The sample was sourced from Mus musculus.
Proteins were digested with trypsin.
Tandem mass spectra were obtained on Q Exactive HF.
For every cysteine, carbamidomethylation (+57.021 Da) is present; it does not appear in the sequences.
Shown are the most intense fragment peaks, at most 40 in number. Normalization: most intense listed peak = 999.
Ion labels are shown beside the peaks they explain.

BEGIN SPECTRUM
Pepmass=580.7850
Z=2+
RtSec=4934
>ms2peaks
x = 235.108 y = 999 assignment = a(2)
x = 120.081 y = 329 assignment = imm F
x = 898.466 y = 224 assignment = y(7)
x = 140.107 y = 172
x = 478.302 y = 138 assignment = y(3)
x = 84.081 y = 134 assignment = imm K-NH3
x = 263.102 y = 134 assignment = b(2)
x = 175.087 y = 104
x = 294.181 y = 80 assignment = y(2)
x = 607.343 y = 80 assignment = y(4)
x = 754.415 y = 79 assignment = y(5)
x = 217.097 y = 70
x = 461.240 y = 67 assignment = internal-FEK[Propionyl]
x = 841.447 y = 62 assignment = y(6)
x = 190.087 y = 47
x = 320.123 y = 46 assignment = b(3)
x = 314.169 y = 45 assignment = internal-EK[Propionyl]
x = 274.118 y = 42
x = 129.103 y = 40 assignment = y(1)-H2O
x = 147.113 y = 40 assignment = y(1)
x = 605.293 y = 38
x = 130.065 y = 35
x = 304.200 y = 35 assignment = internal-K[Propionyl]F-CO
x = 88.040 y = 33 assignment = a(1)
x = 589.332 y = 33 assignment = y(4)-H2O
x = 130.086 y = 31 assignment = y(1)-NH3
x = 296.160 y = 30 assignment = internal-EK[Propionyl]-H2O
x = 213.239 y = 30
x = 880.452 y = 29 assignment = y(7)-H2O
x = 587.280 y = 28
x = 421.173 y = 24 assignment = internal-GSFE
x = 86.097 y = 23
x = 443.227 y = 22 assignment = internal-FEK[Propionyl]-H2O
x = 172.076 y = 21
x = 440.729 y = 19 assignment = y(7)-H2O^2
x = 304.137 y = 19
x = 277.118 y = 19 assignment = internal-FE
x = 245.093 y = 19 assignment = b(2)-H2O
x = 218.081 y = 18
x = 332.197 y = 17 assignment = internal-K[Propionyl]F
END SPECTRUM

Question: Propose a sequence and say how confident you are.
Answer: DFGSFEK[Propionyl]FK, highly likely

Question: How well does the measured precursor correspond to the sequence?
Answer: We calculate m/z 580.7848, so the error is +0.4 ppm.